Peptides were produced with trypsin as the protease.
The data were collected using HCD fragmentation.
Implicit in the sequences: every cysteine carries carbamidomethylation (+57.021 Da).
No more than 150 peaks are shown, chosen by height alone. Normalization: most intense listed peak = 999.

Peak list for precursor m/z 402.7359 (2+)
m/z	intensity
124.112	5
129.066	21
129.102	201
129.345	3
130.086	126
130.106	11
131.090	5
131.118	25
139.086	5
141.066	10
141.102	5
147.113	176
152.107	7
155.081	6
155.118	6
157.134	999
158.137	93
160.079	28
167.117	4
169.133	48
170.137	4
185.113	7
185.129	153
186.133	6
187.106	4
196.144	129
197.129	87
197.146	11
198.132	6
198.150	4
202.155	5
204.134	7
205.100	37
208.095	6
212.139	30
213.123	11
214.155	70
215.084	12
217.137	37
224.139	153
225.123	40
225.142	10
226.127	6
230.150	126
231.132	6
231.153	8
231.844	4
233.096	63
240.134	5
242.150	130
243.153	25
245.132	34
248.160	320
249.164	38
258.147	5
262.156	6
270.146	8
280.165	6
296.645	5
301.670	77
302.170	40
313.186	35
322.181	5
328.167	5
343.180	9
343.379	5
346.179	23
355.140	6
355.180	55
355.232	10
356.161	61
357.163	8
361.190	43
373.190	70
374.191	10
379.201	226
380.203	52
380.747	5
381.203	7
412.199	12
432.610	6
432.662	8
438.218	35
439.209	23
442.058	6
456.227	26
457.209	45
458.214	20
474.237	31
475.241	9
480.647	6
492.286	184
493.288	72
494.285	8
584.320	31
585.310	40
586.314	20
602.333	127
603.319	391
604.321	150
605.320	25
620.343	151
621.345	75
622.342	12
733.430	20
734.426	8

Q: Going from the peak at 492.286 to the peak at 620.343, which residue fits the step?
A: The separation is 128.057, consistent with glutamine (Q) at residue mass 128.059.

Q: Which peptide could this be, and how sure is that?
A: ALQLMTK (prob. 99%)

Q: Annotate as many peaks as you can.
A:
147.113	y1
248.160	y2
379.201	y3
492.286	y4
620.343	y5
733.430	y6
185.129	b2
313.186	b3
129.102	y1-H2O
130.086	y1-NH3
230.150	y2-H2O
231.132	y2-NH3
361.190	y3-H2O
602.333	y5-H2O
603.319	y5-NH3
301.670	y5-H2O^2
167.117	b2-H2O
157.134	a2
205.100	int(MT-CO)
214.155	int(LQ-CO)
215.084	int(MT-H2O)
217.137	int(LM-CO)
233.096	int(MT)
242.150	int(LQ)
245.132	int(LM)
328.167	int(LMT-H2O)
346.179	int(LMT)
355.232	int(LQL)
373.190	int(QLM)
474.237	int(QLMT)
130.106	y1-H2O iso1
131.090	y1-NH3 iso1
158.137	a2 iso1
186.133	b2 iso1
231.153	y2-H2O iso1
243.153	int(LQ) iso1
249.164	y2 iso1
302.170	y5-H2O^2 iso1
374.191	int(QLM) iso1
380.203	y3 iso1
381.203	y3 iso2
475.241	int(QLMT) iso1
493.288	y4 iso1
604.321	y5-NH3 iso1
605.320	y5-NH3 iso2
621.345	y5 iso1

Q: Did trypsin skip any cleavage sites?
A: Missed cleavages: none.

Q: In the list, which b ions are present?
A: b2 and b3.